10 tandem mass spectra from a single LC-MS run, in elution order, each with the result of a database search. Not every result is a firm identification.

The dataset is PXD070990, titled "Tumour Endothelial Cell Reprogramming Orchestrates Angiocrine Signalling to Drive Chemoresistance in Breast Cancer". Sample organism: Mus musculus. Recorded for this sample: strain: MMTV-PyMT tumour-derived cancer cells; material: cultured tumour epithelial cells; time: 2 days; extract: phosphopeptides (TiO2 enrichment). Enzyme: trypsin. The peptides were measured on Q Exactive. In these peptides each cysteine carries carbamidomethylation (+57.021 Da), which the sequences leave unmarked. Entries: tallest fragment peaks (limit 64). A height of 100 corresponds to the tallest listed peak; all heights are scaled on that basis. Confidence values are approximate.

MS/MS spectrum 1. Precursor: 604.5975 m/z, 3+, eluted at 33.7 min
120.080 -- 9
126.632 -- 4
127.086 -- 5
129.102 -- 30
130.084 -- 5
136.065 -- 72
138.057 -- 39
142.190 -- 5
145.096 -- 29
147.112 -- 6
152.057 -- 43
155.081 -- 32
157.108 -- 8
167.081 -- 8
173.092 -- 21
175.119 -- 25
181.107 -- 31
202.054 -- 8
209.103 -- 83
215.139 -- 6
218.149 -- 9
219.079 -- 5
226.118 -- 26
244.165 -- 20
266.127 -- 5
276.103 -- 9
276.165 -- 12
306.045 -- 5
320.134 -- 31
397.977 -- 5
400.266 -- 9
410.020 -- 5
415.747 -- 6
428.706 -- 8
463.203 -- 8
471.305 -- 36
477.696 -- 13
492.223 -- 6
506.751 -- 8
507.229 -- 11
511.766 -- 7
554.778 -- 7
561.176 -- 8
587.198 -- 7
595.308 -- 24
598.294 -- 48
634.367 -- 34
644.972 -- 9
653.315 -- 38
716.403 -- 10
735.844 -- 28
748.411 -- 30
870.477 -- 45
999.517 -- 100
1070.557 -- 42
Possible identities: {"ATAM[Oxidation]QSS[Phospho]GSFNYARPK": "favoured, 65%", "ATAM[Oxidation]QSSGS[Phospho]FNYARPK": "outside chance, 25%", "ATAM[Oxidation]QS[Phospho]SGSFNYARPK": "outside chance, 10%"}
The doubt is over which residue is modified.
Identified fragments (top candidate): {"147.112": "y1", "244.165": "y2", "400.266": "y3", "471.305": "y4", "634.367": "y5", "748.411": "y6", "173.092": "b2", "129.102": "y1-H2O", "554.778": "y10-H3PO4^2", "598.294": "y11-H3PO4^2", "735.844": "y13-H3PO4^2", "155.081": "b2-H2O", "226.118": "b3-H2O", "145.096": "a2", "120.080": "F immonium"}

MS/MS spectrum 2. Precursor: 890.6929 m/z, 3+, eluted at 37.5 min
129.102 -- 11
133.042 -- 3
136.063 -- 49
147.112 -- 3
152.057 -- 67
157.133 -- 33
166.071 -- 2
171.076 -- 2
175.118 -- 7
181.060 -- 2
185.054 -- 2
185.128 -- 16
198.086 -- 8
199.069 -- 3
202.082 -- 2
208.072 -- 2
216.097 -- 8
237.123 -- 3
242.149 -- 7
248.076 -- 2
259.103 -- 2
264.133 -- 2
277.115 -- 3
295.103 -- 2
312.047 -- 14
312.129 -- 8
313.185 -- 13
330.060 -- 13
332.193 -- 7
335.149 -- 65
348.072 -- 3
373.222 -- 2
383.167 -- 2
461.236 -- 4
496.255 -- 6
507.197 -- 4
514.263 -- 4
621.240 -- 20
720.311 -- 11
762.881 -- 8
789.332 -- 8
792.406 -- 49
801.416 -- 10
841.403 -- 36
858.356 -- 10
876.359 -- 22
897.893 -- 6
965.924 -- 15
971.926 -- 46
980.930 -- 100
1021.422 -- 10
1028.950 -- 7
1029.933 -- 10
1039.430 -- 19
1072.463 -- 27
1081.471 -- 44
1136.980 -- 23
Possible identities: {"ALQSNPS[Phospho]ERENVQYSS[Phospho]VNGDCR": "favoured, 70%", "ALQSNPS[Phospho]ERENVQYS[Phospho]SVNGDCR": "outside chance, 20%", "ALQS[Phospho]NPSERENVQYSS[Phospho]VNGDCR": "outside chance, 5%"}
The doubt is over which residue is modified.
Identified fragments (top candidate): {"175.118": "y1", "335.149": "y2", "507.197": "y4", "621.240": "y5", "720.311": "y6", "185.128": "b2", "313.185": "b3", "514.263": "b5", "789.332": "y7-H3PO4", "876.359": "y8-H3PO4", "1039.430": "y9-H3PO4", "897.893": "y15-H3PO4^2", "496.255": "b5-H2O", "157.133": "a2", "133.042": "C(cam) immonium"}

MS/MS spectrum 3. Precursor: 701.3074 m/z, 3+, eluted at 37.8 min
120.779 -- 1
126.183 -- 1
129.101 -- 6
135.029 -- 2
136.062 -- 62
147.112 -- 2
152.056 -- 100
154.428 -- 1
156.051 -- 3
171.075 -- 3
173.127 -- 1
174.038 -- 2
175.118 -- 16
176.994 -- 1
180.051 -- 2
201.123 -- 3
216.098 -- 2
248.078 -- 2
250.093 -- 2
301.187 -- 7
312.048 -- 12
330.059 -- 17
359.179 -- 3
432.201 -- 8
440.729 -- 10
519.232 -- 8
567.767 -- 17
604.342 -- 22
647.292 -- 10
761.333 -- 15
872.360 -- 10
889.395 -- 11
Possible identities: {"FRGS[Phospho]QEDLTVQNGASPCR": "uncertain, 50%", "FRGSQEDLT[Phospho]VQNGASPCR": "uncertain, 40%"}
The doubt is over which residue is modified.
Identified fragments (top candidate): {"175.118": "y1", "432.201": "y3", "519.232": "y4", "647.292": "y6", "761.333": "y7", "889.395": "y8", "872.360": "y8-NH3", "216.098": "int GAS"}

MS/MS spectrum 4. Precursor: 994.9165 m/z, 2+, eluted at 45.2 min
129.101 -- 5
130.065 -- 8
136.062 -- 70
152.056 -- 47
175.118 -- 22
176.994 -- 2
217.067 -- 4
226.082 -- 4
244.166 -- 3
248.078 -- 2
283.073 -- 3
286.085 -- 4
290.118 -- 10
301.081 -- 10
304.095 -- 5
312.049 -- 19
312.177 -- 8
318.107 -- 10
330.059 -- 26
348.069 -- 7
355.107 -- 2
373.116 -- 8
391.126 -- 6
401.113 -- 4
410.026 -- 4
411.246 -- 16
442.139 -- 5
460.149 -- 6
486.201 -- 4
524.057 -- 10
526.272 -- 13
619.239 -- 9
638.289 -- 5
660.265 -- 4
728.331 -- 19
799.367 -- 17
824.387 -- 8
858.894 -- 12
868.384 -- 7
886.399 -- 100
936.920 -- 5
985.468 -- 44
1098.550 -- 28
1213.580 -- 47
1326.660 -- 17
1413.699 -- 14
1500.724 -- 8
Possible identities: {"SSS[Phospho]M[Oxidation]SSIDLVSASDDVHR": "probable, 90%"}
Identified fragments: {"175.118": "y1", "312.177": "y2", "411.246": "y3", "526.272": "y4", "728.331": "y6", "799.367": "y7", "886.399": "y8", "985.468": "y9", "1098.550": "y10", "1213.580": "y11", "1326.660": "y12", "1413.699": "y13", "1500.724": "y14", "824.387": "y15^2", "868.384": "y8-H2O", "858.894": "y16-H3PO4^2", "391.126": "b4-H3PO4"}

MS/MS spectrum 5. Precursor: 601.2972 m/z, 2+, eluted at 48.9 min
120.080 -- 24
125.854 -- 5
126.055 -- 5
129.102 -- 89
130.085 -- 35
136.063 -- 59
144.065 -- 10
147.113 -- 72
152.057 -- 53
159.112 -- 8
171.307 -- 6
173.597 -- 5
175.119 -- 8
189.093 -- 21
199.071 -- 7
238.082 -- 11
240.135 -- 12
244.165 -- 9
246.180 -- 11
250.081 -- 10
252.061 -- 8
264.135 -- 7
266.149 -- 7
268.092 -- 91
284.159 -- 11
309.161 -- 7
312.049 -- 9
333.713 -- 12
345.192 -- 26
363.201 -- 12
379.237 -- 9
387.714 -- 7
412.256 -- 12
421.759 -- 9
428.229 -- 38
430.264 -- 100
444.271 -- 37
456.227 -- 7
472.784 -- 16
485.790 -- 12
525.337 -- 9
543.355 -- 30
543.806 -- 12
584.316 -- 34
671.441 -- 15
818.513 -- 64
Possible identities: {"DTS[Phospho]FKLPSVK": "probable, 90%", "DT[Phospho]SFKLPSVK": "outside chance, 10%"}
The doubt is over which residue is modified.
Identified fragments (top candidate): {"147.113": "y1", "246.180": "y2", "430.264": "y4", "543.355": "y5", "671.441": "y6", "818.513": "y7", "129.102": "y1-H2O", "130.085": "y1-NH3", "412.256": "y4-H2O", "525.337": "y5-H2O", "444.271": "y8-H3PO4^2", "199.071": "b2-H2O", "266.149": "int PSV-H2O", "284.159": "int PSV", "120.080": "F immonium"}

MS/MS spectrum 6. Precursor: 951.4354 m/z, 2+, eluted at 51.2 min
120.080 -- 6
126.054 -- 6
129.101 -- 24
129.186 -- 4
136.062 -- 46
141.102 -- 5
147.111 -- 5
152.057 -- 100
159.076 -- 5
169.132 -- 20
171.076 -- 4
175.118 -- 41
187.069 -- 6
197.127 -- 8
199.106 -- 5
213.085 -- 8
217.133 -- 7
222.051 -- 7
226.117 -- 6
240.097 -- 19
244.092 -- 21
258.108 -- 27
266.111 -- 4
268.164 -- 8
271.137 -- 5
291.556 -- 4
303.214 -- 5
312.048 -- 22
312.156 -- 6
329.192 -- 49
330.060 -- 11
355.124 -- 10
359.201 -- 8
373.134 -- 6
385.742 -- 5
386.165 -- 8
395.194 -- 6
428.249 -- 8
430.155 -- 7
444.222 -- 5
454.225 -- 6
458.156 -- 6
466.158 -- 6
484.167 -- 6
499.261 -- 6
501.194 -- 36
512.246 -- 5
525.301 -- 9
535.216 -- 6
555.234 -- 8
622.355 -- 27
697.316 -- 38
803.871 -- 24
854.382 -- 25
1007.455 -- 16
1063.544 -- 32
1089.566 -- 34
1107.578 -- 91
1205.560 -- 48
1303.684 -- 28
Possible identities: {"AGEQDPVPTPAELTS[Phospho]PGR": "probable, 85%", "AGEQDPVPTPAELT[Phospho]SPGR": "outside chance, 5%"}
The doubt is over which residue is modified.
Identified fragments (top candidate): {"175.118": "y1", "329.192": "y3", "1007.455": "y9", "1205.560": "y11", "258.108": "b3", "386.165": "b4", "501.194": "b5", "697.316": "b7", "499.261": "y5-H3PO4", "1107.578": "y11-H3PO4", "1303.684": "y13-H3PO4", "240.097": "b3-H2O", "484.167": "b5-NH3", "159.076": "int GE-CO", "169.132": "int PV-CO", "187.069": "int GE", "197.127": "int PV", "199.106": "int PT", "213.085": "int DP", "244.092": "int QD", "312.156": "int DPV", "355.124": "int EQD-H2O", "373.134": "int EQD", "430.155": "int GEQD"}

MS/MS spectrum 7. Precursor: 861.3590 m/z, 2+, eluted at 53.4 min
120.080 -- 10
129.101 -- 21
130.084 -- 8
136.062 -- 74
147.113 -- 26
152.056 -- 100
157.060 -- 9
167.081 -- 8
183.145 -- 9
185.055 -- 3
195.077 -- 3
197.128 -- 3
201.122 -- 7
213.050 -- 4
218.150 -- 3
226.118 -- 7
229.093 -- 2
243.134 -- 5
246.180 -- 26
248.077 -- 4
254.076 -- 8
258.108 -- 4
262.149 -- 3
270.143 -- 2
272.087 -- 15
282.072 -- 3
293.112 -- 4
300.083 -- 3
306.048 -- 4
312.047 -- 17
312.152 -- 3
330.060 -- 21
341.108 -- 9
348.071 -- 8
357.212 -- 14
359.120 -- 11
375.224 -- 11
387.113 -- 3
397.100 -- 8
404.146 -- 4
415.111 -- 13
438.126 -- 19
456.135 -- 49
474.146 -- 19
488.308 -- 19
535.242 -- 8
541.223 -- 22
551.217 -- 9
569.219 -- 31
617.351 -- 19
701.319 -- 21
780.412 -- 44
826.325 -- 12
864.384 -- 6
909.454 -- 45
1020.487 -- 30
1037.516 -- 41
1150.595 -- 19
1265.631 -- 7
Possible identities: {"SS[Phospho]DSDLQEYELEVK": "uncertain, 60%", "S[Phospho]SDSDLQEYELEVK": "outside chance, 30%", "SSDS[Phospho]DLQEYELEVK": "outside chance, 10%"}
The doubt is over which residue is modified.
Identified fragments (top candidate): {"147.113": "y1", "246.180": "y2", "375.224": "y3", "488.308": "y4", "617.351": "y5", "780.412": "y6", "909.454": "y7", "1037.516": "y8", "1150.595": "y9", "1265.631": "y10", "129.101": "y1-H2O", "130.084": "y1-NH3", "357.212": "y3-H2O", "1020.487": "y8-NH3", "157.060": "b2-H3PO4", "272.087": "b3-H3PO4", "359.120": "b4-H3PO4", "474.146": "b5-H3PO4", "535.242": "int EYEL"}

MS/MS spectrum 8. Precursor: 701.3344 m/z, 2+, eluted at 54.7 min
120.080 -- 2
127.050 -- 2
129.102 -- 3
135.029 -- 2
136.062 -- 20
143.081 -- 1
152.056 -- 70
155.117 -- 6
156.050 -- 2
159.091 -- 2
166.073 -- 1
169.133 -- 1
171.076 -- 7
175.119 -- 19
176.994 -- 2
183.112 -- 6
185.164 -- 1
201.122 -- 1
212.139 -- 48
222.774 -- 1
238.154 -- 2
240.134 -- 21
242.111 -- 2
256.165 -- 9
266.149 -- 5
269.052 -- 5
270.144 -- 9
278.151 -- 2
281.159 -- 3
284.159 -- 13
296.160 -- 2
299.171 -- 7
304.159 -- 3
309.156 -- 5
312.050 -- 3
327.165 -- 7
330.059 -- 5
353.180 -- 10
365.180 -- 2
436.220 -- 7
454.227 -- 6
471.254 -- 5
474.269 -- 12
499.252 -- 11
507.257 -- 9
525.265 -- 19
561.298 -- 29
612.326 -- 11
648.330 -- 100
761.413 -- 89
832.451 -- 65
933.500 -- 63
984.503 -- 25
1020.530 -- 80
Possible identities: {"TS[Phospho]LSTALSSGLER": "probable, 85%", "T[Phospho]SLSTALSSGLER": "outside chance, 10%"}
The doubt is over which residue is modified.
Identified fragments (top candidate): {"175.119": "y1", "304.159": "y2", "474.269": "y4", "561.298": "y5", "648.330": "y6", "761.413": "y7", "832.451": "y8", "933.500": "y9", "1020.530": "y10", "269.052": "b2", "171.076": "b2-H3PO4", "284.159": "b3-H3PO4", "183.112": "int LS-H2O", "201.122": "int LS"}

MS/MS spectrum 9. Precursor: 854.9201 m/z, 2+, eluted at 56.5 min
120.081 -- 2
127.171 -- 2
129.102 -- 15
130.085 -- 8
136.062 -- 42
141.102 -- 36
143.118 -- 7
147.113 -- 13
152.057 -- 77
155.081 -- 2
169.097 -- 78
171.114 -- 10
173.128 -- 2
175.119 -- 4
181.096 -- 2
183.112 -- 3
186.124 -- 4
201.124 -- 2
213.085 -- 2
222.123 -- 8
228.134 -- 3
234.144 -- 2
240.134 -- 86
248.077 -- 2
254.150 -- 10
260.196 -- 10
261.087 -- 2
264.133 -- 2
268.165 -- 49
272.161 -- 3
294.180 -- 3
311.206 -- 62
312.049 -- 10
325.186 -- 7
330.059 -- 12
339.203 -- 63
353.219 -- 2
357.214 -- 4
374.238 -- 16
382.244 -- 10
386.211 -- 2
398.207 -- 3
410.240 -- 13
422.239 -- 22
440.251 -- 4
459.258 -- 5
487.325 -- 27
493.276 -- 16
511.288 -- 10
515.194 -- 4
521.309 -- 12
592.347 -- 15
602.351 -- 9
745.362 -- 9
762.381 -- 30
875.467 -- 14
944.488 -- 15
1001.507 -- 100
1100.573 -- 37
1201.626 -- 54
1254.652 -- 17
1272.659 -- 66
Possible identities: {"APAVATVGS[Phospho]ICDLNLK": "secure, 99%"}
Identified fragments: {"147.113": "y1", "260.196": "y2", "374.238": "y3", "487.325": "y4", "602.351": "y5", "762.381": "y6", "875.467": "y7", "169.097": "b2", "240.134": "b3", "339.203": "b4", "410.240": "b5", "511.288": "b6", "129.102": "y1-H2O", "130.085": "y1-NH3", "357.214": "y3-NH3", "745.362": "y6-NH3", "944.488": "y8-H3PO4", "1001.507": "y9-H3PO4", "1100.573": "y10-H3PO4", "1201.626": "y11-H3PO4", "1272.659": "y12-H3PO4", "222.123": "b3-H2O", "493.276": "b6-H2O", "592.347": "b7-H2O", "141.102": "a2", "311.206": "a4", "382.244": "a5", "143.118": "int AV-CO", "171.114": "int AV", "173.128": "int TV-CO", "183.112": "int TV-H2O", "201.124": "int TV", "228.134": "int LN", "254.150": "int VAT-H2O", "268.165": "int PAV", "272.161": "int VAT", "440.251": "int PAVAT"}

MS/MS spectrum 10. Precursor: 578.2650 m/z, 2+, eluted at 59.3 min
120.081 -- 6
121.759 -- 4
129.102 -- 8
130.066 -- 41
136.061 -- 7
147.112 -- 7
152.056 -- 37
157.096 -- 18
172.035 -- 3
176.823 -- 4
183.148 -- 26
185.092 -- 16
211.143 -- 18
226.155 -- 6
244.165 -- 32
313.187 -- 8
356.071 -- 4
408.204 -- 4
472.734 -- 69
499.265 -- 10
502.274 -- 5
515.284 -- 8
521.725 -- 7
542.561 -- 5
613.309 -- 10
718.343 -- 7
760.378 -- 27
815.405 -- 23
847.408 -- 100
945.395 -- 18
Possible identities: {"LPSFNWS[Phospho]PK": "secure, 99%"}
Identified fragments: {"147.112": "y1", "244.165": "y2", "521.725": "y8^2", "211.143": "b2", "129.102": "y1-H2O", "226.155": "y2-H2O", "313.187": "y3-H3PO4", "499.265": "y4-H3PO4", "613.309": "y5-H3PO4", "760.378": "y6-H3PO4", "847.408": "y7-H3PO4", "472.734": "y8-H3PO4^2", "183.148": "a2", "157.096": "int PS-CO", "185.092": "int PS", "120.081": "F immonium"}